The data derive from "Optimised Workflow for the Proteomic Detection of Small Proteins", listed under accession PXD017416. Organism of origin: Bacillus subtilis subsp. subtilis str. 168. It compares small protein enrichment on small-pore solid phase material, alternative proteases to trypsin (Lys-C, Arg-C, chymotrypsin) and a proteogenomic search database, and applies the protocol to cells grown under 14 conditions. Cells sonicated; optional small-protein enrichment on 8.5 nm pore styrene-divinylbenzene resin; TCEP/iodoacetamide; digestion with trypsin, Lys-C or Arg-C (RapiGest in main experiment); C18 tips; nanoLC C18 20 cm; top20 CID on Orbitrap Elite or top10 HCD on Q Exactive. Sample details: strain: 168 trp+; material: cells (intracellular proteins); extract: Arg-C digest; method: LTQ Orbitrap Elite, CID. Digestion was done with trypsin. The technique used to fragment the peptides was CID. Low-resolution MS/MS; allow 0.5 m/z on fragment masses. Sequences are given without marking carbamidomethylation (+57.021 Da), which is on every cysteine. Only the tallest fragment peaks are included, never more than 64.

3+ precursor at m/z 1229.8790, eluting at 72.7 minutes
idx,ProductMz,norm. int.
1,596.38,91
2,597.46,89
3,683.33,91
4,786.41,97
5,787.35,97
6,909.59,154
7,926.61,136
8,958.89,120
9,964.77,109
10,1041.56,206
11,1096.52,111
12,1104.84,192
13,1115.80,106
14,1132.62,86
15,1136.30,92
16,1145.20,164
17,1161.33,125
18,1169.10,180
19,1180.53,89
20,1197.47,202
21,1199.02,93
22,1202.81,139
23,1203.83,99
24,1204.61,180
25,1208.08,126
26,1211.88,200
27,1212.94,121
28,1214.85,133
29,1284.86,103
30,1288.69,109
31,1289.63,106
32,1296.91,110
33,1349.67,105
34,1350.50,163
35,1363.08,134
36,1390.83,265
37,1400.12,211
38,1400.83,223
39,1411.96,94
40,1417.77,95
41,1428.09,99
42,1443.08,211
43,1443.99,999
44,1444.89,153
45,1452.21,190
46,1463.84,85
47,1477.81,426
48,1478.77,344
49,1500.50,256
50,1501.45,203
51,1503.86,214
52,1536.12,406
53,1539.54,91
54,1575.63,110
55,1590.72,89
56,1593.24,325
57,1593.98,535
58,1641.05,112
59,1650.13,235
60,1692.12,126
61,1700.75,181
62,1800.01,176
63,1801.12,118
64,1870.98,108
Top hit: NSSTIDALSTMVM(+15.99)EGSMVKVISWYDNESGYSNR - 45% or NSSTIDALSTM(+15.99)VMEGSMVKVISWYDNESGYSNR - 40% or NSSTIDALSTMVMEGSM(+15.99)VKVISWYDNESGYSNR - 15%
These differ only in where the modification sits.
Protein match: Glyceraldehyde-3-phosphate dehydrogenase 1 (gapA, P09124)
Position in protein: 290-322
Protein's organism: Bacillus subtilis
Precursor neutral mass: 3686.615 Da
Fragment ions for the leading candidate: y5 (596.38), y6 +S (683.33), y8 +NE (926.61), y9 +D (1041.56), y10 +Y (1204.61), y11 +W (1390.83), y12 +S (1477.81), y13 +I (1590.72), y19 2+ (1096.52), y20 2+ +E (1161.33), y24 2+ (1400.12), y25 2+ +S (1443.99), y26 2+ +L (1500.50), y27 2+ +A (1536.12), y28 2+ +D (1593.24), y29 2+ +I (1650.13), b18 (1870.98), b29 2+ (1575.63), y15-H2O (1800.01), y15 2+ or y8-NH3 (909.59), y23 2+ or b13-H2O (1349.67), b16 or y29-H2O 2+ (1641.05), y30 2+ or b31 2+ (1700.75), y12 iso1 (1478.77), y15-H2O iso1 (1801.12)